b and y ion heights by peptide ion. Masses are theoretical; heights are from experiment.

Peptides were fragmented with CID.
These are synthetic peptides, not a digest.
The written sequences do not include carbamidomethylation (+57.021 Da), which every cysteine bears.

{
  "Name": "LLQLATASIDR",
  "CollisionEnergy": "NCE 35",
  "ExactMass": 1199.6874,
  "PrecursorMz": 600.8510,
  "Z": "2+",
  "masses": [175.1190, 227.1754, 290.1459, 355.2340, 403.2299, 468.3181, 487.7669, 490.2620, 539.3552, 544.3090, 561.2991, 640.4028, 662.3468, 711.4399, 733.3839, 798.4720, 846.4680, 911.5560, 974.5266, 1026.5830],
  "heights": [4, 11, 15, 40, 25, 45, 71, 93, 69, 9, 58, 31, 100, 38, 89, 15, 55, 4, 27, 7],
  "assignment": ["y1", "b2", "y2", "b3", "y3", "b4", "y9^2", "y4", "b5", "y10^2", "y5", "b6", "y6", "b7", "y7", "b8", "y8", "b9", "y9", "b10"]
}

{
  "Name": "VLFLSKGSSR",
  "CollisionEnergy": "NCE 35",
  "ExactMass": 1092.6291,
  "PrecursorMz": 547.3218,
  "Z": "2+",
  "masses": [175.1190, 213.1598, 262.1510, 311.1694, 344.7232, 349.1830, 360.2282, 367.7114, 406.2045, 416.7500, 441.2456, 473.3122, 497.7876, 534.2994, 560.3442, 621.3315, 688.4392, 734.4155, 745.4607, 832.4927, 881.4839],
  "heights": [1, 11, 3, 4, 2, 4, 21, 6, 31, 2, 100, 4, 26, 16, 2, 52, 3, 29, 1, 5, 35],
  "assignment": ["y1", "b2", "y2", "y6^2", "b6^2", "y3", "b3", "y7^2", "y4", "b8^2", "y8^2", "b4", "y9^2", "y5", "b5", "y6", "b6", "y7", "b7", "b8", "y8"]
}

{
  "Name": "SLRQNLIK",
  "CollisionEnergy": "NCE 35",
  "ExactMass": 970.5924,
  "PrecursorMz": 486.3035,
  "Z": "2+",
  "masses": [147.1128, 260.1969, 357.2245, 373.2809, 386.2454, 413.2507, 442.7874, 599.3260, 615.3824, 712.4100, 771.4835, 825.4941],
  "heights": [12, 14, 22, 3, 2, 2, 1, 12, 3, 71, 2, 100],
  "assignment": ["y1", "y2", "b3", "y3", "y6^2", "b7^2", "y7^2", "b5", "y5", "b6", "y6", "b7"]
}

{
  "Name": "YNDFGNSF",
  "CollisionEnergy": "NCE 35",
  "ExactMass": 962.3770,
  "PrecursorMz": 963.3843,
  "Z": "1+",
  "masses": [278.1135, 393.1405, 424.1827, 540.2089, 571.2511, 597.2303, 686.2780, 711.2733, 798.3053, 800.3210],
  "heights": [3, 23, 1, 21, 24, 22, 24, 47, 100, 4],
  "assignment": ["b2", "b3", "y4", "b4", "y5", "b5", "y6", "b6", "b7", "y7"]
}

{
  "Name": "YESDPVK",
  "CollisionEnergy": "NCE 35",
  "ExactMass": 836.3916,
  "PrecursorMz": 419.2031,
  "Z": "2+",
  "masses": [147.1128, 293.1132, 343.2340, 380.1452, 458.2609, 495.1722, 545.2930, 674.3356, 691.2933],
  "heights": [4, 62, 45, 3, 3, 28, 100, 12, 3],
  "assignment": ["y1", "b2", "y3", "b3", "y4", "b4", "y5", "y6", "b6"]
}

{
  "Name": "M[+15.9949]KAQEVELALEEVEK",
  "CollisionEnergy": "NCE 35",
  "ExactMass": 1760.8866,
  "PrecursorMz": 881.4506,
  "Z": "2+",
  "masses": [276.1376, 347.1747, 375.2238, 465.7608, 473.2391, 475.2333, 504.2664, 508.7577, 530.2820, 565.2997, 579.8163, 604.2759, 629.8210, 633.3090, 644.3376, 694.3423, 703.3444, 708.3668, 743.8765, 746.3931, 807.9329, 808.3978, 817.4302, 832.3869, 930.5142, 945.4710, 1016.5081, 1059.5569, 1129.5922, 1158.6252, 1258.6348, 1287.6678, 1387.6774, 1415.7264, 1486.7635, 1615.7883],
  "heights": [24, 28, 16, 2, 3, 9, 30, 3, 2, 2, 2, 19, 5, 47, 1, 9, 38, 4, 5, 54, 8, 24, 100, 37, 54, 32, 29, 98, 29, 79, 23, 51, 16, 58, 96, 10],
  "assignment": ["b2", "b3", "y3", "y8^2", "b8^2", "b4", "y4", "b9^2", "y9^2", "b10^2", "y10^2", "b5", "b11^2", "y5", "y11^2", "b12^2", "b6", "y12^2", "b13^2", "y6", "y14^2", "b14^2", "y7", "b7", "y8", "b8", "b9", "y9", "b10", "y10", "b11", "y11", "b12", "y12", "y13", "b14"]
}

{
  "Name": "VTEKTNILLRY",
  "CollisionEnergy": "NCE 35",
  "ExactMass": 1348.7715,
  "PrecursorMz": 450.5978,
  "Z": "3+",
  "masses": [182.0812, 201.1234, 282.6788, 337.1794, 338.1823, 339.2209, 393.7214, 510.8137, 564.3504, 575.3350, 584.8561, 625.8588, 673.3515, 677.4344, 786.4356],
  "heights": [3, 8, 8, 2, 4, 3, 10, 4, 35, 100, 11, 70, 12, 1, 16],
  "assignment": ["y1", "b2", "y4^2", "b6^2", "y2", "y5^2", "b7^2", "y8^2", "y4", "y9^2", "b10^2", "y10^2", "b6", "y5", "b7"]
}

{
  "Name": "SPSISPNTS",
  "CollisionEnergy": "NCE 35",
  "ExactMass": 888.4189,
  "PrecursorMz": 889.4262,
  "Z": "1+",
  "masses": [321.1405, 385.2082, 418.1932, 472.2402, 505.2253, 569.2930, 618.3093, 683.3359, 705.3414, 784.3835, 802.3941],
  "heights": [5, 5, 100, 36, 94, 6, 8, 8, 10, 31, 4],
  "assignment": ["y3", "b4", "y4", "b5", "y5", "b6", "y6", "b7", "y7", "b8", "y8"]
}